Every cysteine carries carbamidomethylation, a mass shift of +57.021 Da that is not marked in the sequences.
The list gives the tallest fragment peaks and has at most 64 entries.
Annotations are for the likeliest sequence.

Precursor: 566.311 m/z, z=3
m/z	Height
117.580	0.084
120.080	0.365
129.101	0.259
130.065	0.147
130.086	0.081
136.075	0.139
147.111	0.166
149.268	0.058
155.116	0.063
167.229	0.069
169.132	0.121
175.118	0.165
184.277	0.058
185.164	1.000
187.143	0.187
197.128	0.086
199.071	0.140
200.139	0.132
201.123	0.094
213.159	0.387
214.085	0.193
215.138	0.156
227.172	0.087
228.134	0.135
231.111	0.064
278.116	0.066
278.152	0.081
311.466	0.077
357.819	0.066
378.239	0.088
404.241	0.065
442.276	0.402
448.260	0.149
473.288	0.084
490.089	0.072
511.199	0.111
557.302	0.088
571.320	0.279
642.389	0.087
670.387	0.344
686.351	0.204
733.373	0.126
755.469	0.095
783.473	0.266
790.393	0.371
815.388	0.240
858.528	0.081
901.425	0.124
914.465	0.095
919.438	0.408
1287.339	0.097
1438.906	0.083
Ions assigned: 175.118 [y1 +R]; 442.276 [y4 +PAV]; 571.320 [y5 +E]; 686.351 [y6 +D]; 815.388 [y7 +E]; 914.465 [y8 +V]; 557.302 [b5]; 670.387 [b6 +L]; 783.473 [b7 +L]; 642.389 [a6]
Proposed sequence: GRETILLVEDEPAVR - 99%
Molecular formula: C73H125N21O25 | Backbone bonds with an ion: 8 of 14 | Residues whose order the peaks leave open: G1-I5, P12-V14
Likely also present: VLEGPGMGLMK/2 at m/z 566.30, with 147.111 [y1]; 213.159 [b2]; 278.152 [y2]; 448.260 [y4]; 733.373 [y7]; 790.393 [y8]; 919.438 [y9]

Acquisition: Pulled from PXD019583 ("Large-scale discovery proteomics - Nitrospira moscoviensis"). Sampled organism(s): Nitrospira moscoviensis. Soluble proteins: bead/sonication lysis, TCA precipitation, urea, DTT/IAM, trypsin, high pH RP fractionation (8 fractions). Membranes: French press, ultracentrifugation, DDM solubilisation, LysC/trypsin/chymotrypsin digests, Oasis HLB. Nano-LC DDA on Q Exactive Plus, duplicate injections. Experimental condition: run type: fraction series; strain: M-1; genome: NZ_CP011801.1; material: cells; medium: NOB mineral salts medium with nitrite; setting: membrane bioreactor, steady state; extract: soluble protein fraction, high pH reversed-phase fractionated; fraction: high pH fraction 8. The digesting enzyme was trypsin.